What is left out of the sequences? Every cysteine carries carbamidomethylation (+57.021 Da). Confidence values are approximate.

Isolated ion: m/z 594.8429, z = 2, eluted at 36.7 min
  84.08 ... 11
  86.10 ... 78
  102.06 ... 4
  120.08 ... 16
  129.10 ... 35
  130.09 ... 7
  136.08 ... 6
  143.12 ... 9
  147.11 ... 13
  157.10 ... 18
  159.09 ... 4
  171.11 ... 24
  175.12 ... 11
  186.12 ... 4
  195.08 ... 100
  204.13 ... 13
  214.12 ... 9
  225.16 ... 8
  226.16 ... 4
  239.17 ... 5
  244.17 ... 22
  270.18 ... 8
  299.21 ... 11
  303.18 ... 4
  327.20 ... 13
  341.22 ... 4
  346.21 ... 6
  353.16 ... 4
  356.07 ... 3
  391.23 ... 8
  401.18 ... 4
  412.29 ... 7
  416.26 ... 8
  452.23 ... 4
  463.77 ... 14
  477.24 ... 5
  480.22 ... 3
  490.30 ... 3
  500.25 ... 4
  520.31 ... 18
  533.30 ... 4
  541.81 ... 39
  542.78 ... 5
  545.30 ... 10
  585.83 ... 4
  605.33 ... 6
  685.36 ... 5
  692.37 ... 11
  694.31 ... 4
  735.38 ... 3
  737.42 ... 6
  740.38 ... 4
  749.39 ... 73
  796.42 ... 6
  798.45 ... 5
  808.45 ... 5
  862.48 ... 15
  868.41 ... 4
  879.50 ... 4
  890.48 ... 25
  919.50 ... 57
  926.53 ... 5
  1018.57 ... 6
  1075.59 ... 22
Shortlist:
1. IGVGLGFELQR, probability 0.99
Precursor error: +4.2 ppm | Bonds covered: 10 of 10 | Species: Homo sapiens
Annotated peaks: 175.12 is y1 +R | 303.18 is y2 +Q | 416.26 is y3 +L | 545.30 is y4 +E | 692.37 is y5 +F | 749.39 is y6 +G | 862.48 is y7 +L | 919.50 is y8 +G | 1018.57 is y9 +V | 1075.59 is y10 +G | 171.11 is b2 +IG | 270.18 is b3 +V | 327.20 is b4 +G | 143.12 is a2 | 299.21 is a4 | 585.83 is parent-18(2+) | 129.10 is int(GV-28) | 157.10 is int(GV) | 214.12 is int(GVG) | 86.10 is Imm-L/I | 102.06 is Imm-E | 120.08 is Imm-F

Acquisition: The analysed material came from Homo sapiens. Experimental condition: run type: fraction series; strain: MHCC97H; material: cells; health: hepatocellular carcinoma; method: Q Exactive, data-dependent LC-MS/MS; fraction: fraction 13. Fragmentation = HCD.